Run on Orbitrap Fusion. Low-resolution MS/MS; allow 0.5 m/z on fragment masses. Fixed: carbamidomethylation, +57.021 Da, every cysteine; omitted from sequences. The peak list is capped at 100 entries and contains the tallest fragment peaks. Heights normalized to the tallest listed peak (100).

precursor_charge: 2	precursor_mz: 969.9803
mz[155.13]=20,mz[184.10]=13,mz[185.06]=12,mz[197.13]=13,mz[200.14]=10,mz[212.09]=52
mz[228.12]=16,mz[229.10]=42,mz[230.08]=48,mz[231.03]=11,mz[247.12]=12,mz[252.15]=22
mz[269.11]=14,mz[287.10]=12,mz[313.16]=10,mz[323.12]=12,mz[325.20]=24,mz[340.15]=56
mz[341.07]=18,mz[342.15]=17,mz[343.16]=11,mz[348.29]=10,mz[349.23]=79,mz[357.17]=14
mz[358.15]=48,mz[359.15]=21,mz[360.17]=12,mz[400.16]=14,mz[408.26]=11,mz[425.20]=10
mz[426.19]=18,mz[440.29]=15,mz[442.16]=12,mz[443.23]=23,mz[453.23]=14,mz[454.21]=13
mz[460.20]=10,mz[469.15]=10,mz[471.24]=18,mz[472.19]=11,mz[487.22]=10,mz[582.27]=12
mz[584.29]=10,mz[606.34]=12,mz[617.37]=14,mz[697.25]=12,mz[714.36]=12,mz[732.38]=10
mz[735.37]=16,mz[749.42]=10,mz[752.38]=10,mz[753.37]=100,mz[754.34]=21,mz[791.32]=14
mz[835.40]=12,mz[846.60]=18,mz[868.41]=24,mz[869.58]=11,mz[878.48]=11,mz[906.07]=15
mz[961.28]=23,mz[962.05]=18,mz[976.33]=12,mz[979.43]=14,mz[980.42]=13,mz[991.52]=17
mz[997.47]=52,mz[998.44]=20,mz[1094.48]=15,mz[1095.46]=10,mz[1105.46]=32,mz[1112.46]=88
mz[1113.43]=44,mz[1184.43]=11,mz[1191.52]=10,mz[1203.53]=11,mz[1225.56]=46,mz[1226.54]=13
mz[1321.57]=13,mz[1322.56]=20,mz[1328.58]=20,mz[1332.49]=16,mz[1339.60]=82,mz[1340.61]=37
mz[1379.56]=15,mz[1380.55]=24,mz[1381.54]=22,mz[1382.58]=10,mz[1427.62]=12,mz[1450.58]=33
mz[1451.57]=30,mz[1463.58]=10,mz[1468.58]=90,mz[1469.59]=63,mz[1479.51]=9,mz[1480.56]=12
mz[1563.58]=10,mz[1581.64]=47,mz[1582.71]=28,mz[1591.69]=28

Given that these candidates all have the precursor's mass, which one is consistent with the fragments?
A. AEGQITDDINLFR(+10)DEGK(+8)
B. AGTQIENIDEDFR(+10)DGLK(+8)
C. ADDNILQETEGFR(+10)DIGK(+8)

Answer: B
Number of matched b and y ions: 5 for A, 18 for B and 6 for C.

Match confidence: 0.99
Peak labels:
155.13 y1
212.09 b3-H2O
230.08 b3
325.20 y3
340.15 b4-H2O
358.15 b4
440.29 y4
443.23 a5
453.23 b5-H2O
471.24 b5
582.27 b6-H2O
606.34 y5
697.25 b7-NH3
714.36 b7
753.37 y6
754.34 y6 isotope
791.32 y13++
868.41 y7
869.58 y7 isotope
906.07 y15++
979.43 y8-H2O
997.47 y8
998.44 y8 isotope
1094.48 y9-H2O
1112.46 y9
1113.43 y9 isotope
1225.56 y10
1226.54 y10 isotope
1321.57 y11-H2O
1322.56 y11-NH3
1339.60 y11
1340.61 y11 isotope
1468.58 y12
1469.59 y12 isotope
1581.64 y13
1582.71 y13 isotope